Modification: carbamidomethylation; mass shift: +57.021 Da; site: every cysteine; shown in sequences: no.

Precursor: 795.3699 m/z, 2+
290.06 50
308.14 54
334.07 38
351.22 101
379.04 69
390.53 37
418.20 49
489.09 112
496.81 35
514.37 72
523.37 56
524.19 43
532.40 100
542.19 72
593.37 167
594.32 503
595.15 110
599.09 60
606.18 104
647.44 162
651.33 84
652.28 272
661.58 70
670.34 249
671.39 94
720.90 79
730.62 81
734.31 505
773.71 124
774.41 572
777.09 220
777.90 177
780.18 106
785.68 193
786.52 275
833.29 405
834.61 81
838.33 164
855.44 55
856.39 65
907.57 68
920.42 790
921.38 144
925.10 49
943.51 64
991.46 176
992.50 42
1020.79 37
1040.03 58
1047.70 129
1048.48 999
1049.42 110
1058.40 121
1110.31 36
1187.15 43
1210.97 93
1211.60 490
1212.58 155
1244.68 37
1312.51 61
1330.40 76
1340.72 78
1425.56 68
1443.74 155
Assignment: YSGAYGASVSDEE(me)LK
Assignment confidence: low
Also possible: YSGAYGASVSDE(me)ELK [very low]
Too few site-determining ions to place the modification firmly.
Protein: MICOS complex subunit MIC19 (CHCHD3, Q9NX63); Species: Homo sapiens; Observed mass: 1588.725 Da
Peaks accounted for (best match): 1048.48 = y10+, 920.42 = y8+, 734.31 = y6+, 1211.60 = y11+, 833.29 = y7+, 786.52 = parent-H2O++, 652.28 = b7-H2O+, 670.34 = b7+ or y13++, 991.46 = y9+, 838.33 = b9-H2O+, 647.44 = y5+, 1443.74 = b14+, 1212.58 = y11+ 13C, 921.38 = y8+ 13C, 1058.40 = b11+, 1049.42 = y10+ 13C, 606.18 = y11++, 351.22 = a4+, 532.40 = y4+, 1330.40 = b13+, 542.19 = b5+, 379.04 = b4+, 1425.56 = b14-H2O+, 856.39 = b9+, 943.51 = b10+, 1312.51 = b13-H2O+, 599.09 = b6+, 308.14 = b3+, 290.06 = b3-H2O+, 992.50 = y9+ 13C

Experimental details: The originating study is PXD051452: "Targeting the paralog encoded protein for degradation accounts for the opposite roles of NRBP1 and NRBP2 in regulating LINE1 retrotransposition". Sample source (organism): Homo sapiens. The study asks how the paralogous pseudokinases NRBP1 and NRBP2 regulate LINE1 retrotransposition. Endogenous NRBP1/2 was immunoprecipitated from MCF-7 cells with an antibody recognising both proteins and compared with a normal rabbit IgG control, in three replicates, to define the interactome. The proteins underwent trypsin digestion. Fragments were measured at unit resolution, so match them within 0.5 m/z.